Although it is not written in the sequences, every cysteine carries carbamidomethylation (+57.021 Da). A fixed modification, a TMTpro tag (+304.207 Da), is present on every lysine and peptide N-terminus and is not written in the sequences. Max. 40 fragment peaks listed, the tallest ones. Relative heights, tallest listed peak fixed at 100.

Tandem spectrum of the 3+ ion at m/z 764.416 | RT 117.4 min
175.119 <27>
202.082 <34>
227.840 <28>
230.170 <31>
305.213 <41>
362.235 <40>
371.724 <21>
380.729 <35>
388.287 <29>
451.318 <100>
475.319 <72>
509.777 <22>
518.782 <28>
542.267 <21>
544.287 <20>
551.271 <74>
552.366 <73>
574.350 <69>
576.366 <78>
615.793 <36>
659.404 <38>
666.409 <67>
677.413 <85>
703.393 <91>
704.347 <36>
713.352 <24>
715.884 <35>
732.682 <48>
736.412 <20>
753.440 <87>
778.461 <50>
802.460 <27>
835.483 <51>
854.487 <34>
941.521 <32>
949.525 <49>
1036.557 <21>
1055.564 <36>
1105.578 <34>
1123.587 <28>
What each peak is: y1 at 451.318 | y2 at 552.366 | y3 at 666.409 | y4 at 753.440 | y5 at 854.487 | y6 at 941.521 | y7 at 1055.564 | b1 at 362.235 | b2 at 475.319 | b3 at 576.366 | b4 at 677.413 | b5 at 778.461 | b6 at 835.483 | b7 at 949.525 | b8 at 1036.557 | b9 at 1123.587 | y4-NH3 at 736.412 | b4-H2O at 659.404 | b9-H2O at 1105.578 | int NS at 202.082 | intact tag at 305.213
First choice: GLTTTGNSSLNSTSNTK
Est. probability: 0.99
Calculated mass: 2290.2262 Da; Matched intensity: 60%; Bond coverage: 16 of 16; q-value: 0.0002; Protein match: Zinc finger RNA-binding protein (ZFR, Q96KR1); Position in protein: 468-484; Order taken from the database: none

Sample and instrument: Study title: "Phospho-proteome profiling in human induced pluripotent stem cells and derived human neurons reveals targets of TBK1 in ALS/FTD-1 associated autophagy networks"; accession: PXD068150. The material is from Homo sapiens. Sample details: method: TMTpro 18-plex, Orbitrap HCD MS2. The peptides result from digestion with trypsin. Fragmentation method: HCD.